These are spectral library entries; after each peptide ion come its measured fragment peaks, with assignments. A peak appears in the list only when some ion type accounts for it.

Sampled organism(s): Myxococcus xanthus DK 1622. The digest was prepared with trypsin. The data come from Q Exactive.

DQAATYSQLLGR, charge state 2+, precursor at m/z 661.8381
101.071|525 (imm. Q)
112.087|554 (imm. R-NH3)
136.076|1470 (imm. Y)
158.092|595 (y1-NH3)
175.119|3898 (y1)
216.098|1175 (a2)
226.082|1361 (b2-H2O)
227.067|1737 (b2-NH3)
232.140|2167 (y2)
244.093|10000 (b2)
244.131|427 (internal AAT)
297.119|421 (b3-H2O)
298.102|593 (b3-NH3)
315.130|5462 (b3)
345.223|1127 (y3)
369.138|668 (b4-NH3)
386.165|600 (b4)
458.311|682 (y4)
460.256|311 (y8-H2O^2+)
586.366|543 (y5)
673.399|2635 (y6)
836.462|3160 (y7)
937.509|5338 (y8)
990.530|571 (y9-H2O)
1008.547|3863 (y9)
1079.584|4300 (y10)
Assignment confidence: 0.99

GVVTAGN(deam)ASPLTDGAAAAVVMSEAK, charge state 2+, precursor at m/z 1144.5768
157.097|992 (b2)
173.092|544 (internal TA)
183.150|476 (internal PL-CO)
201.123|1327 (y2-NH3)
211.144|1074 (internal PL)
218.150|848 (y2)
256.166|1648 (b3)
329.182|1484 (y3-H2O)
339.203|1511 (b4-H2O)
357.213|1846 (b4)
410.241|2172 (b5-H2O)
427.219|800 (internal PLTD)
428.251|906 (b5)
434.225|1884 (y4)
467.261|641 (b6-H2O)
485.272|591 (b6)
565.265|2817 (y5)
582.287|536 (b7-H2O)
653.324|1209 (b8-H2O)
664.334|3330 (y6)
671.337|1279 (b8)
740.357|1223 (b9-H2O)
758.370|1261 (b9)
763.401|1949 (y7)
765.896|1196 (y16^2+)
809.412|718 (y17^2+)
834.439|2052 (y8)
905.477|1908 (y9)
976.515|1805 (y10)
1047.542|457 (y11)
1104.572|3469 (y12)
1219.600|2139 (y13)
1320.650|3301 (y14)
1433.736|500 (y15)
1512.767|474 (y16-H2O)
1530.784|10000 (y16)
1617.818|5850 (y17)
1688.849|1339 (y18)
1803.876|1815 (y19)
1860.901|3372 (y20)
1931.939|894 (y21)
2032.993|483 (y22)
Assignment confidence: 0.98

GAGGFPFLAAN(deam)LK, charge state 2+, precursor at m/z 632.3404
101.072|3662 (a2)
120.081|9888 (imm. F)
129.066|2214 (b2)
129.102|7236 (y1-H2O)
130.086|1159 (y1-NH3)
147.113|2451 (y1)
186.088|1338 (b3)
215.114|1477 (a4)
243.109|3081 (b4)
260.197|1560 (y2)
358.213|1882 (internal PFL)
362.182|5684 (a5)
375.224|2771 (y3)
390.176|1241 (b5)
429.249|1157 (internal PFLA)
437.755|3743 (y8^2+)
446.261|2092 (y4)
517.299|1959 (y5)
615.311|2764 (internal PFLAAN(deam))
630.380|1815 (y6)
777.448|569 (y7)
874.503|10000 (y8)
Assignment confidence: 0.99

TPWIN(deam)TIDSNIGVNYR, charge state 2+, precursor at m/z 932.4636
159.092|10000 (imm. W)
171.113|3493 (a2)
175.119|1488 (y1)
199.108|2424 (b2)
256.146|1199 (internal PW-CO)
272.176|2774 (internal WI-CO)
284.139|3867 (internal PW)
300.170|640 (internal WI)
338.181|655 (y2)
367.177|928 (b3-H2O)
385.187|7131 (b3)
397.223|1076 (internal PWI)
452.223|1255 (y3)
470.276|1305 (a4)
498.273|1640 (b4)
512.250|1271 (internal PWIN(deam))
608.315|2732 (y5)
613.299|1428 (b5)
721.398|879 (y6)
835.441|774 (y7)
922.473|4325 (y8)
1037.502|4764 (y9)
1150.588|2460 (y10)
1251.634|3649 (y11)
1349.643|765 (y12-NH3)
1366.661|9383 (y12)
1479.745|4539 (y13)
1665.826|1875 (y14)
Assignment confidence: 0.99